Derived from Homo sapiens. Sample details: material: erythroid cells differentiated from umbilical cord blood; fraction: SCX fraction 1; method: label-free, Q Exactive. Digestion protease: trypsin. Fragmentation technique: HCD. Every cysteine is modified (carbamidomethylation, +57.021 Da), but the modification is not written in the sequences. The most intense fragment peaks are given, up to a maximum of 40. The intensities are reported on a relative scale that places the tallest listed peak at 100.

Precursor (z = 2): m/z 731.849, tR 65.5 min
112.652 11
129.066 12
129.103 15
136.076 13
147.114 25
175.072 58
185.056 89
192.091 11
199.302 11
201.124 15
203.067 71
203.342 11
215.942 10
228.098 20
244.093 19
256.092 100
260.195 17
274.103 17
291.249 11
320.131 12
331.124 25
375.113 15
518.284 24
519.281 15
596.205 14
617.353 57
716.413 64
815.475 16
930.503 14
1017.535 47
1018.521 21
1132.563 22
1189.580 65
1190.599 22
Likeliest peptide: DSAGDSDVVVQ(deam)ELK
Match confidence: confident
Chemical formula: C60H99N15O27
Calculated monoisotopic mass: 1461.6835 Da
Share of listed intensity explained: 80%
Bond coverage: 11 of 13
Taxon: Homo sapiens
Order not fixed by the main ion series: D1-S2, Q11-E12
Annotation:
- y1, 147.114
- y2, 260.195
- y4, 518.284
- y5, 617.353
- y6, 716.413
- y7, 815.475
- y8, 930.503
- y9, 1017.535
- y10, 1132.563
- y11, 1189.580
- b2, 203.067
- b3, 274.103
- b4, 331.124
- y1-H2O, 129.103
- b2-H2O, 185.056
- b3-H2O, 256.092
- a2, 175.072
- int. AG, 129.066
- int. AGD, 244.093
- int. GDSD, 375.113